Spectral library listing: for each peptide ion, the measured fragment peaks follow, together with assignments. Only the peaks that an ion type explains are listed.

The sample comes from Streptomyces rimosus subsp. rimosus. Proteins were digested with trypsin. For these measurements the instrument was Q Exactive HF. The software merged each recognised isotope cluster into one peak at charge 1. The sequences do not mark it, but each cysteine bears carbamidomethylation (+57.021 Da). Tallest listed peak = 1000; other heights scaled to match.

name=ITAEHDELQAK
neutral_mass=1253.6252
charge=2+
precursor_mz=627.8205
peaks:
1141.5509 : 1000 [y10];
840.4230 : 885 [y7];
1040.5020 : 800 [y9];
969.4666 : 355 [y8];
703.3635 : 335 [y6];
129.1027 : 328 [y1-H2O];
218.1505 : 325 [y2];
187.1447 : 321 [a2];
147.1131 : 283 [y1];
796.3484 : 226 [b7];
197.1290 : 224 [b2-H2O];
268.1662 : 215 [b3-H2O];
215.1395 : 211 [b2];
951.4559 : 198 [y8-H2O];
110.0718 : 188 [imm. H];
1123.5400 : 159 [y10-H2O];
909.4344 : 152 [b8];
130.0867 : 135 [y1-NH3];
588.3375 : 135 [y5];
173.0925 : 114 [TA internal];
1037.4924 : 112 [b9];
101.0716 : 110 [imm. Q];
459.2935 : 108 [y4];
667.3079 : 98 [b6];
552.2800 : 69 [b5];
346.2094 : 67 [y3];
329.1825 : 65 [y3-NH3];
200.1391 : 64 [y2-H2O];
145.0974 : 60 [TA-CO internal];
881.4419 : 57 [a8];
253.0939 : 56 [HD internal];
328.1978 : 51 [y3-H2O];
267.1096 : 46 [EH internal];
495.2212 : 42 [HDEL internal];
778.3354 : 40 [b7-H2O];
201.0880 : 40 [AE internal];
338.1481 : 39 [AEH internal];
302.1357 : 37 [TAE internal];
524.2842 : 37 [a5];
382.1368 : 35 [EHD internal];
1108.5342 : 32 [b10];
286.1768 : 30 [b3];
387.2231 : 29 [a4];
415.2197 : 25 [b4];
891.4267 : 24 [b8-H2O];
512.2472 : 23 [y9-NH3++];
242.1514 : 23 [LQ internal];
768.3596 : 23 [a7];
952.4396 : 22 [y8-NH3];
439.1955 : 21 [TAEH internal];
249.1004 : 21 [EH-H2O internal];
453.1749 : 20 [AEHD internal];
1023.4796 : 19 [y9-NH3];
358.1632 : 19 [DEL internal];
101.1080 : 18 [imm. K];
570.3281 : 18 [y5-H2O];
102.0555 : 18 [imm. E];
200.1033 : 17 [QA internal];
364.1276 : 16 [EHD-H2O internal];
486.2235 : 15 [DELQ internal]
END
Confidence: 0.99

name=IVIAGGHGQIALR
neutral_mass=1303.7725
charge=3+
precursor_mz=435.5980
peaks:
979.5449 : 1000 [y10];
175.1195 : 917 [y1];
185.1654 : 887 [a2];
657.4059 : 708 [y6];
908.5075 : 653 [y9];
794.4671 : 491 [y7];
110.0719 : 396 [imm. H];
213.1603 : 369 [b2];
101.0717 : 294 [imm. Q];
1092.6304 : 264 [y11];
186.0891 : 186 [AGG internal];
851.4880 : 178 [y8];
600.3842 : 88 [y5];
359.2411 : 87 [y3];
323.1466 : 81 [HGQ internal];
158.0927 : 81 [y1-NH3];
472.3267 : 77 [y4];
271.1764 : 68 [y2-NH3];
252.1095 : 66 [GGH internal];
112.0877 : 40 [imm. R-NH3];
1191.7009 : 34 [y12];
640.3749 : 23 [y6-NH3]
END
Confidence: 0.99